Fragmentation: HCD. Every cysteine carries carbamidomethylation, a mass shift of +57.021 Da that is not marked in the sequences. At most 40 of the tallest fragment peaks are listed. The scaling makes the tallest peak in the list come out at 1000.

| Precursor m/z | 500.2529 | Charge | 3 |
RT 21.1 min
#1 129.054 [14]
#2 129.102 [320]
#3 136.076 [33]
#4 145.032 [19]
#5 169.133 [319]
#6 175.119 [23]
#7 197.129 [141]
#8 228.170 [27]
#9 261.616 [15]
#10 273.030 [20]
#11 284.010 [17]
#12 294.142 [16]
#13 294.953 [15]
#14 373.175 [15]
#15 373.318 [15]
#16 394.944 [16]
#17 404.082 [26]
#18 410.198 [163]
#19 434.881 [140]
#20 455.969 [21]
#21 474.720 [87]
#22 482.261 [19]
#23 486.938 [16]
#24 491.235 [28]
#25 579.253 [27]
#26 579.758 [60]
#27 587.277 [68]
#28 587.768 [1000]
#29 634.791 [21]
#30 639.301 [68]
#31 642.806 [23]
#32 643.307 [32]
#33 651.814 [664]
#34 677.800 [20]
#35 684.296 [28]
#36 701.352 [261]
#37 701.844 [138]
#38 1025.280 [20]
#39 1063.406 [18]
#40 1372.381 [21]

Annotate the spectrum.
- y1, 175.119
- y4, 491.235
- y7++, 410.198
- y8++, 474.720
- y10++, 587.768
- y11++, 651.814
- y11+++, 434.881
- y12++, 701.352
- b2, 197.129
- y6-NH3++, 373.175
- y10-NH3++, 579.253
- y11-H2O++, 642.806
- y11-NH3++, 643.307
- a2, 169.133
- int. VK, 228.170
- int. PEEGRD, 684.296

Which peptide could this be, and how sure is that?
PVKPEEGRDMANR
Certainty: firm, 99%
Also possible: -